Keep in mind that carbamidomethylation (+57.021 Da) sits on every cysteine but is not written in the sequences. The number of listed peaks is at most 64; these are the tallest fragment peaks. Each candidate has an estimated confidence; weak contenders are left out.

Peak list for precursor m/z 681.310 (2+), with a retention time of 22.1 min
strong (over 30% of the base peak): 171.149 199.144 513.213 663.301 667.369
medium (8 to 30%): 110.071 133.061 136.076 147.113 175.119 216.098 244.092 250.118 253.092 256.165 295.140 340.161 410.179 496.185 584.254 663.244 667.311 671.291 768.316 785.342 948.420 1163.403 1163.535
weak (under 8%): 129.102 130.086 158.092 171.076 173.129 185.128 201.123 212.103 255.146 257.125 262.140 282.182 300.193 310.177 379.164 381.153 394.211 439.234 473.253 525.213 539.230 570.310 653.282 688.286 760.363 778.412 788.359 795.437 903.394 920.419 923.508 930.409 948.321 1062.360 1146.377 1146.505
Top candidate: VVTNYNSAHDQN
Reliability: 90%
Mods: none; Elemental formula: C56H84N18O22; Monoisotopic mass: 1360.6008 Da; Matched intensity: 38%; Protein's organism: Homo sapiens; Observed mass: 1360.605 Da
Peaks accounted for:
110.071,immonium H
133.061,y1
136.076,immonium Y
171.149,a2
199.144,b2
244.092,y2-NH3
282.182,b3-H2O
300.193,b3
379.164,int TNY
381.153,int HDQ
410.179,int NSAH
496.185,y4-NH3
513.213,y4
760.363,b7-H2O

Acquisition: The sample comes from Homo sapiens. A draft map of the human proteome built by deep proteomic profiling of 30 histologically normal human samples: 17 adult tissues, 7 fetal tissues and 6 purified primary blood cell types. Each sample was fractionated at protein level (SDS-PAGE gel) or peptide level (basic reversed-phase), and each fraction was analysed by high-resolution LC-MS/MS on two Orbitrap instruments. Conditions of this sample: clinical group: histologically normal; time: adult; material: gallbladder; extract: SDS-PAGE gel protein fractionation; method: gel fractionation, LTQ Orbitrap Elite; fraction: 11. Method used for fragmentation: HCD.